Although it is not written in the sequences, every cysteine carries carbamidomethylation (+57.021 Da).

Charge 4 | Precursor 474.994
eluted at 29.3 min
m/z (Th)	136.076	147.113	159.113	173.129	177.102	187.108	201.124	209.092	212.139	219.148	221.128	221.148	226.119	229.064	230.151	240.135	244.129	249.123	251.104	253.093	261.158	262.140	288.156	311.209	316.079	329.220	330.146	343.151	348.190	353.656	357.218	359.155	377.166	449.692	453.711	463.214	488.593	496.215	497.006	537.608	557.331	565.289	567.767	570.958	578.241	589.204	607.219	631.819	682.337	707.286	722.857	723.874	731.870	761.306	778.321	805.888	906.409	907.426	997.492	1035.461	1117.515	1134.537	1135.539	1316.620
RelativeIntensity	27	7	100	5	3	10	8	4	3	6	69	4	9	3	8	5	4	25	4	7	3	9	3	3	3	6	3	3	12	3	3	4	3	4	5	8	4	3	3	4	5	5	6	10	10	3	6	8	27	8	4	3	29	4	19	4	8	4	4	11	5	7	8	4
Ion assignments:
159.113	a2
221.128	internal-TF-CO
731.870	y13++
682.337	y12++
249.123	internal-TF
778.321	y7
348.190	y3
1035.461	y9
570.958	y15+++
187.108	b2
578.241	y5
1135.539	y10 M+1
463.214	y4
230.151	internal-TK
631.819	y11++
707.286	y6
201.124	internal-VT
906.409	y8
1134.537	y10
147.113	y1
567.767	y10++
329.220	internal-VTK
1117.515	y10-NH3
173.129	internal-VT-CO
453.711	y8++
722.857	y13-H2O++
761.306	y7-NH3
244.129	y2-NH3
261.158	y2
311.209	internal-VTK-H2O
212.139	internal-TK-H2O
288.156	b3
Suggested sequence: SVTFVTKVEKAEDDSNK
Estimated confidence: near certain
Not ruled out: nothing close
Modified residues: none | Formula: C81H133N21O31 | Calculated mass: 1895.9476 Da | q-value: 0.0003

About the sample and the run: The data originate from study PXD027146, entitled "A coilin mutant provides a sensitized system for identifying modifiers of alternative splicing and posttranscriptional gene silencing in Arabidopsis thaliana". The sample was prepared from Arabidopsis thaliana. Peptides were generated by digestion with trypsin. Acquisition details: instrument Q Exactive, fragmentation HCD.